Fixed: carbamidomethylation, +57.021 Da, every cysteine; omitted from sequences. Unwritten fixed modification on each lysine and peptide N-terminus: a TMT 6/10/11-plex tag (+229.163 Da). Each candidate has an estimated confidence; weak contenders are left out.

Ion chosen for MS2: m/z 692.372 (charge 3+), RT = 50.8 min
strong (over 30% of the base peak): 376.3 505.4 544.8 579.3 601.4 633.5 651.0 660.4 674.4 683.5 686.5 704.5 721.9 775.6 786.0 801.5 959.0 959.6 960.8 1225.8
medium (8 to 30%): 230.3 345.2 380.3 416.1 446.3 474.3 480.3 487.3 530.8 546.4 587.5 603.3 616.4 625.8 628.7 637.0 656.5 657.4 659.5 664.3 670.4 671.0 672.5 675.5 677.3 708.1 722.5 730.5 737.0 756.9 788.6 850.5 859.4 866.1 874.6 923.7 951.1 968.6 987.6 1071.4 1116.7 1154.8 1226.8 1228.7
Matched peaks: 376.3 = y1; 505.4 = y2; 633.5 = y3; 704.5 = y4; 775.6 = y5; 874.6 = y6; 987.6 = y7; 1116.7 = y8; 737.0 = y11++; 801.5 = y12++; 866.1 = y13++; 345.2 = b1; 474.3 = b2; 603.3 = b3; 380.3 = b4++; 416.1 = b5++; 959.6 = b6; 480.3 = b6++; 544.8 = b7++; 601.4 = b8++; 651.0 = b9++; 721.9 = b11++; 786.0 = b12++; 850.5 = b13++; 616.4 = y3-NH3; 1228.7 = y9-NH3; 446.3 = a2; 960.8 = b6 isotope
Candidate: DEERAEEIVAAQEK, probability 99%
PTMs: only the fixed ones; Calculated monoisotopic mass: 2074.0948 Da; Explained intensity: 58%; Bond coverage: 13 of 13; From protein: Transformation/transcription domain-associated protein (TRRAP, Q9Y4A5); Residues: 1223-1236; Precursor neutral mass: 2074.094 Da

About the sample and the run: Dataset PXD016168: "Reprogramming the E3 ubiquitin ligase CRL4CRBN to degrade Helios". Species: Homo sapiens. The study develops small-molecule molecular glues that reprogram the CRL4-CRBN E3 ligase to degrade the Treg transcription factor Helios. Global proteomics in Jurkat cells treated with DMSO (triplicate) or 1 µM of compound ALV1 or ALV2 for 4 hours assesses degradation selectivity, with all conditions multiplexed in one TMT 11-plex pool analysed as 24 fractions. Recorded for this sample: run type: fraction series; strain: Jurkat; material: cells; health: T-cell acute lymphoblastic leukemia cell line; time: 4 hours; tmt channels: vehicle (DMSO) x3, ALV1 1 µM, ALV2 1 µM; fraction: 15. Protein digestion was performed with trypsin. Spectra were acquired by CID fragmentation; the instrument was Orbitrap Fusion Lumos. Low-resolution MS/MS; allow 0.5 m/z on fragment masses.